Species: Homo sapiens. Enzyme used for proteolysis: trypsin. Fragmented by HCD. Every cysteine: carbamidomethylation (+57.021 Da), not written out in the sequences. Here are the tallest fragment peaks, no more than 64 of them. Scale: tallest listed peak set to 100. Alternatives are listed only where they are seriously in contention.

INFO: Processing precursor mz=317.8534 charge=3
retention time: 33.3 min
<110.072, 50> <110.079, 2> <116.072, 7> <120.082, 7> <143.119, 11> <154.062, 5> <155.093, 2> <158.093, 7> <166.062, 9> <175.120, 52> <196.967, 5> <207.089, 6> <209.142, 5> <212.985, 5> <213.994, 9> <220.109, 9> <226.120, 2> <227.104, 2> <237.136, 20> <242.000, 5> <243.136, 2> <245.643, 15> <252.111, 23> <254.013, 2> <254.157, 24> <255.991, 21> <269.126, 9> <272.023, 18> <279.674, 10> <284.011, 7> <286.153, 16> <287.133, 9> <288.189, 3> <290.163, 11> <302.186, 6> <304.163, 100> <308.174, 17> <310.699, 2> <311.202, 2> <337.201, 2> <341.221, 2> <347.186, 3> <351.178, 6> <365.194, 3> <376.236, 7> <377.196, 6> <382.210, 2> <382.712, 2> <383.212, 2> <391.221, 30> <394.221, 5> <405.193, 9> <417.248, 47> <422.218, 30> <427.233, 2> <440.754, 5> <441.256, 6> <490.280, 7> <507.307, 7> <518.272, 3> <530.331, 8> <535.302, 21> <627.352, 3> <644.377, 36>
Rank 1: AVHNLLER (0.99)
Theoretical neutral mass: 950.5298 Da; Precursor error: +9.0 ppm; Share of listed intensity explained: 69%; Backbone bonds with an ion: 7 of 7; Organism: Homo sapiens; Precursor neutral mass: 950.538 Da
What each peak is: 304.163 -> y2, 175.120 -> y1, 110.072 -> imm. H, 417.248 -> y3, 644.377 -> y5, 422.218 -> b4, 391.221 -> y6++, 252.111 -> internal-HN, 535.302 -> b5, 237.136 -> internal-VH, 308.174 -> b3, 286.153 -> y2-H2O, 143.119 -> a2, 290.163 -> b3-H2O, 405.193 -> b4-NH3, 530.331 -> y4, 507.307 -> a5, 158.093 -> y1-NH3, 351.178 -> internal-VHN, 394.221 -> a4, 440.754 -> y7++, 209.142 -> internal-VH-CO, 518.272 -> b5-NH3, 365.194 -> internal-HNL, 627.352 -> y5-NH3, 243.136 -> internal-LE, 382.712 -> y6-NH3++, 341.221 -> internal-NLL